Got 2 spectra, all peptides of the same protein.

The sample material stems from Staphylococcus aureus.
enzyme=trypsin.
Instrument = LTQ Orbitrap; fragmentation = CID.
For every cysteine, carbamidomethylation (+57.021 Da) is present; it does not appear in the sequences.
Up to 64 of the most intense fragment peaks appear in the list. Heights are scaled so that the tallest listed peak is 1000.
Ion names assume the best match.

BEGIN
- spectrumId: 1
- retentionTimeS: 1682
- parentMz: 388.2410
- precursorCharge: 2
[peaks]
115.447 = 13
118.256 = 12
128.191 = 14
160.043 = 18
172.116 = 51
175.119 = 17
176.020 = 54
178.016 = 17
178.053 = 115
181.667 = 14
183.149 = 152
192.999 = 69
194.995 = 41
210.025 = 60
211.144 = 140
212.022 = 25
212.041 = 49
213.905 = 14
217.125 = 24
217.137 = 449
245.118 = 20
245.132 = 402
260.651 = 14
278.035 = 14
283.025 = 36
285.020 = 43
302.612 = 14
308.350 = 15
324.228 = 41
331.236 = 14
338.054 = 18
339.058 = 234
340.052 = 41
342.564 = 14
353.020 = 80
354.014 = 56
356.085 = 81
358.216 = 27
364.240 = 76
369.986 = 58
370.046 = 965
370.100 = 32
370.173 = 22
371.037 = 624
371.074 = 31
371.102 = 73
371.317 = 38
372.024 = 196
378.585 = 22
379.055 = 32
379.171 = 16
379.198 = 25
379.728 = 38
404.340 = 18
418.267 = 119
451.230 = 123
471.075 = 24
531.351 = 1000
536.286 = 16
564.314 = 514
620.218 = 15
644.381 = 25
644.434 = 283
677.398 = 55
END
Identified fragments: 331.236 -> y3 +LAK; 418.267 -> y4 +S; 531.351 -> y5 +I; 644.434 -> y6 +L; 245.132 -> b2 +ML; 358.216 -> b3 +I; 217.137 -> a2; 379.728 -> precursor-NH3(2+)
Suggested sequence: MLISLAK
ID confidence: strong
Other possibilities: none found

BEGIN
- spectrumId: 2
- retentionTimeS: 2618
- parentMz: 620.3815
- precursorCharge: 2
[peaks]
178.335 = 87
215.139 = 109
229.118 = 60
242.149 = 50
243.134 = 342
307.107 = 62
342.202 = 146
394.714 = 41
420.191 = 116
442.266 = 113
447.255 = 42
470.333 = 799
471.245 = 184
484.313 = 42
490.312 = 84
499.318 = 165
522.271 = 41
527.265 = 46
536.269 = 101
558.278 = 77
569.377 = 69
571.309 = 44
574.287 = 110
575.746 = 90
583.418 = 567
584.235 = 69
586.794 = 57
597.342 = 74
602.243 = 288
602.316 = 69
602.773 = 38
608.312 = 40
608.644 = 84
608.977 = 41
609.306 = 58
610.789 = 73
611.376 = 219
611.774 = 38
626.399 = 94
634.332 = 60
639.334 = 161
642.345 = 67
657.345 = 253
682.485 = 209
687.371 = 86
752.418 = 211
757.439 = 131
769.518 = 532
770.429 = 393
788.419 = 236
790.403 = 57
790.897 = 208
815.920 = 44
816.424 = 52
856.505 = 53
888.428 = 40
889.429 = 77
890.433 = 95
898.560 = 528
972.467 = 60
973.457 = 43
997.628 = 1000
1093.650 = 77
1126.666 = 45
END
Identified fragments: 470.333 -> y4; 583.418 -> y5 +I; 682.485 -> y6 +V; 769.518 -> y7 +S; 898.560 -> y8 +E; 997.628 -> y9 +V; 499.318 -> y9(2+); 1126.666 -> y10 +E; 243.134 -> b2 +IE; 342.202 -> b3 +V; 471.245 -> b4 +E; 558.278 -> b5 +S; 657.345 -> b6 +V; 770.429 -> b7 +I; 1093.650 -> b10 +PIL; 490.312 -> y9-H2O(2+); 639.334 -> b6-H2O; 752.418 -> b7-H2O; 215.139 -> a2; 611.376 -> precursor-H2O(2+); 229.118 -> int(EV)
Suggested sequence: IEVESVIPILK
ID confidence: very strong
Other possibilities: none found

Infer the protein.
ATP-dependent helicase (dnaQ, A0A068DYF6).

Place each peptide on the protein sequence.
MLISLAK (160-166), IEVESVIPILK (215-225).

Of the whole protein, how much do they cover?
18 of 310 residues; coverage 6%.